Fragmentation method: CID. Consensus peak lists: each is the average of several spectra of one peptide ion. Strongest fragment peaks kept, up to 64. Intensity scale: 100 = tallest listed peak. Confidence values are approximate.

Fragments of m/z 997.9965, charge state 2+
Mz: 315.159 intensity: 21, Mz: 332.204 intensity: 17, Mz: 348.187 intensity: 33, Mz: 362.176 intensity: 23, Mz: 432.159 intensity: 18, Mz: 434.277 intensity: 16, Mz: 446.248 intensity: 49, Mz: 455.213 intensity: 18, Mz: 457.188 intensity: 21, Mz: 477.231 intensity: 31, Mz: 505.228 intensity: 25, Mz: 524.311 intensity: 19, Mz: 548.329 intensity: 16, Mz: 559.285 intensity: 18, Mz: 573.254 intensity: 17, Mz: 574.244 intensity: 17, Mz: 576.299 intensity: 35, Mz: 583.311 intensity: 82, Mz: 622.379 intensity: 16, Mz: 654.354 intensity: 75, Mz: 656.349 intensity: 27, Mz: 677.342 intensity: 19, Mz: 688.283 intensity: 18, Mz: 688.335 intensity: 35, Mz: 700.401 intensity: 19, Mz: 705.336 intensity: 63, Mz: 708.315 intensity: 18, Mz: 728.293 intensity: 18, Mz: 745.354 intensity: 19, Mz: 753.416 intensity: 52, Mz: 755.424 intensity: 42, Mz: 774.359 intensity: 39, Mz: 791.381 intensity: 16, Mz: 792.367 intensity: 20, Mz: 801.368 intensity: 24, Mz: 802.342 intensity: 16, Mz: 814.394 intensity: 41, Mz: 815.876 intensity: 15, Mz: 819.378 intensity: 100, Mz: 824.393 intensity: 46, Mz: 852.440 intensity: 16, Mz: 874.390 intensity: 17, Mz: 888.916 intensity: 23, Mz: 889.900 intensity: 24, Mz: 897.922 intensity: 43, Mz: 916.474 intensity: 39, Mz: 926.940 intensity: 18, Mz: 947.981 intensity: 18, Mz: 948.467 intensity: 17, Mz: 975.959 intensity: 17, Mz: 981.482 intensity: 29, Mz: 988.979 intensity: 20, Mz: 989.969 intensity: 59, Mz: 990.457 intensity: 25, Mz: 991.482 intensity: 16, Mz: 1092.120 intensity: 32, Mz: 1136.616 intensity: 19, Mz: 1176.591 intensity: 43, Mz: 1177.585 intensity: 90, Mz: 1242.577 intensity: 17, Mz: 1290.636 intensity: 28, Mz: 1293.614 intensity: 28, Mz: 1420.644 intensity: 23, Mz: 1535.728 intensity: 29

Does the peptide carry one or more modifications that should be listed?
Negative.

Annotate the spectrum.
- 315.159: y3-H2O+
- 348.187: b3+
- 446.248: y4+
- 505.228: int FLDE
- 576.299: b5+
- 583.311: y5+
- 654.354: y6+
- 677.342: a6+
- 705.336: b6+
- 753.416: y7+
- 791.381: a7+
- 801.368: b7-H2O+
- 802.342: b7-NH3+
- 815.876: y14-NH3++
- 819.378: b7+
- 824.393: y14++
- 888.916: y15-H2O++
- 897.922: y15++
- 916.474: y8+
- 988.979: p-H2O++
- 1176.591: y10+
- 1290.636: y11+

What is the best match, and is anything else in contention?
TVFLDENPYYVAHLEGK
Confidence: very high